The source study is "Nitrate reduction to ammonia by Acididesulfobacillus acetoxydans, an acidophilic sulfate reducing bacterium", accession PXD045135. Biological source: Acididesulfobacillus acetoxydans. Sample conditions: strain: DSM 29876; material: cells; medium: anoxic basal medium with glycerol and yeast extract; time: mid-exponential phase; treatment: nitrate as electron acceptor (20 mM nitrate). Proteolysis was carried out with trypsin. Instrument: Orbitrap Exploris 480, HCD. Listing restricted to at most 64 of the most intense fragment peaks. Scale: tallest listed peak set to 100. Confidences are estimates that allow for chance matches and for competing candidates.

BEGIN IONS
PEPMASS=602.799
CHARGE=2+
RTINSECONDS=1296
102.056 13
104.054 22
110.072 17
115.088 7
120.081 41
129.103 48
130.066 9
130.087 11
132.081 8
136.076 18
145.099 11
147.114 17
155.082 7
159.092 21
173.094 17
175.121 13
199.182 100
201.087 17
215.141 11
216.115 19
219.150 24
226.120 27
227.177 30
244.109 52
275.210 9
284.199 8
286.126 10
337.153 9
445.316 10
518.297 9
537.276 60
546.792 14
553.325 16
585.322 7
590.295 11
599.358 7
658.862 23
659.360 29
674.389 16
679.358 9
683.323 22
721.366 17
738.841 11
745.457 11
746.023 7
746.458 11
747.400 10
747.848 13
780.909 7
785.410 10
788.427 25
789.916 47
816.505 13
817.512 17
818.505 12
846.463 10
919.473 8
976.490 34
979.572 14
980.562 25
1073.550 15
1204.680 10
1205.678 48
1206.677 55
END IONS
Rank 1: MPGMNGVETLR
Match probability: 99%
Modifications: none
Formula: C49H85N15O16S2
Theoretical neutral mass: 1203.5740 Da
Matched intensity: 18%
Backbone bonds with an ion: 7 of 10
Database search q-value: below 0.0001
Species: Acididesulfobacillus acetoxydans
Observed mass: 1203.583 Da
Stretches of unproven order: G6-V7, E8-L10
Annotated peaks:
  537.28 y10++
  976.49 y9
  788.43 y7
  104.05 imm M
  674.39 y6
  1073.55 y10
  175.12 y1
  102.06 imm E
  286.13 b3
  518.30 y4
  919.47 y8
  599.36 y5-H2O
Looks chimeric with: LLGWEPQYAGKDGLKK, charge 3, m/z 601.67; its peaks: y1 147.11, b2 227.18, y2 275.21, b3 284.20, y4 445.32, y7 745.46, y8 816.51, y11 1204.68